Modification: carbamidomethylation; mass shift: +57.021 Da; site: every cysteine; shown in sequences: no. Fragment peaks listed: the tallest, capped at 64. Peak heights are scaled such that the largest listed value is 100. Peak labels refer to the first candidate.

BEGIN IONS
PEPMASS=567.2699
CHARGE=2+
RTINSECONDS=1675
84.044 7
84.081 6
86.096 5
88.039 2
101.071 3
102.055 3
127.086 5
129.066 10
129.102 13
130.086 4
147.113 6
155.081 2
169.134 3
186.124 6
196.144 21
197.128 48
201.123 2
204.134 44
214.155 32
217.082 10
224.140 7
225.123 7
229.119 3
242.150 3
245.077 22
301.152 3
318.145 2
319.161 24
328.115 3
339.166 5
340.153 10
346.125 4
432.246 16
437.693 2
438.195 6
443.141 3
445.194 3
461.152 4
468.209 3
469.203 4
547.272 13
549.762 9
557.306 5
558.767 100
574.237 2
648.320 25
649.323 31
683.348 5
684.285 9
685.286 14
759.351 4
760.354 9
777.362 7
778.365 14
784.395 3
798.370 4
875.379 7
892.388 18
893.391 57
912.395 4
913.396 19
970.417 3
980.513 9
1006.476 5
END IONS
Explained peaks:
* 147.113 = y1
* 204.134 = y2
* 319.161 = y3
* 432.246 = y4
* 547.272 = y5
* 648.320 = y6
* 777.362 = y7
* 892.388 = y8
* 242.150 = b2
* 129.102 = y1-H2O
* 130.086 = y1-NH3
* 186.124 = y2-H2O
* 301.152 = y3-H2O
* 759.351 = y7-H2O
* 437.693 = y8-H2O++
* 224.140 = b2-H2O
* 225.123 = b2-NH3
* 339.166 = b3-H2O
* 340.153 = b3-NH3
* 468.209 = b4-H2O
* 684.285 = b6-H2O
* 912.395 = b8-H2O
* 101.071 = a1
* 214.155 = a2
* 201.123 = internal-ID-CO
* 217.082 = internal-TD
* 229.119 = internal-ID
* 245.077 = internal-DE
* 328.115 = internal-DET-H2O
* 346.125 = internal-DET
* 445.194 = internal-TDLD
* 461.152 = internal-DETD
* 84.044 = imm(E-H2O)
* 84.081 = imm(K-NH3)
* 86.096 = imm(L/I)
* 88.039 = imm(D)
* 102.055 = imm(E)
Hits:
* QIDETDLDGK (confident, 99%)
Mods: none; Formula: C46H76N12O21; Calculated monoisotopic mass: 1132.5248 Da; Backbone bonds with an ion: 8 of 9; Precursor neutral mass: 1132.525 Da; Residues whose order the peaks leave open: Q1-I2

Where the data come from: The biological source of the sample is Lathyrus oleraceus. Sample conditions: material: chloroplast membrane fraction; extract: sucrose gradient membrane fraction, in-gel tryptic digest. The peptides come from proteins digested with trypsin. Instrument of acquisition: Orbitrap Eclipse.